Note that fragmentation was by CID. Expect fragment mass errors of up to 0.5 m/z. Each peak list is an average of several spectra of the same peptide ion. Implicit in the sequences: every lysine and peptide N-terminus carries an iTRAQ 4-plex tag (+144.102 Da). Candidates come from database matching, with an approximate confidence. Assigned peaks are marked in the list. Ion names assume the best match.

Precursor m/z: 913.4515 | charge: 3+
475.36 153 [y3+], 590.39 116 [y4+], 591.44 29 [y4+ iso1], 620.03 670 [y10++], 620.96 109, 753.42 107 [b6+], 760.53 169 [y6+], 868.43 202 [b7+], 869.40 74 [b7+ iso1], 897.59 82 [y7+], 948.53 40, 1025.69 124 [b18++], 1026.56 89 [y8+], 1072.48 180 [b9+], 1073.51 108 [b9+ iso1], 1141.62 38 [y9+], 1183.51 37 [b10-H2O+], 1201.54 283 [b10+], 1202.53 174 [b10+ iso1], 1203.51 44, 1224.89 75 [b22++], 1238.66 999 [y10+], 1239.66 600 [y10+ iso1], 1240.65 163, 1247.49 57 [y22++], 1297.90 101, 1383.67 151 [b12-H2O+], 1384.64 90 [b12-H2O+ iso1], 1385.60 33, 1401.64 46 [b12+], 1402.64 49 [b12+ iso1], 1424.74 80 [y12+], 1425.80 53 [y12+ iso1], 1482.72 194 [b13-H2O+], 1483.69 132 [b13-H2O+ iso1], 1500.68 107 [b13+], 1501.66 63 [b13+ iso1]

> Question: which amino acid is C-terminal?
It is lysine (K).

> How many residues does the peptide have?
Residue count: 23.

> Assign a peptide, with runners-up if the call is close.
TGYTGEDGFEISVPDEHAVDLAK
Match confidence: confident, 99%

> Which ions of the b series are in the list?
b6, b7, b9, b10, b12, b13, b18 and b22.

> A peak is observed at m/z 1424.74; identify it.
Identity of m/z 1424.74: y12+ - the last 12 residues (SVPDEHAVDLAK), charge 1+.

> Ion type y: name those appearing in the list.
y3, y4, y6, y7, y8, y9, y10, y12 and y22.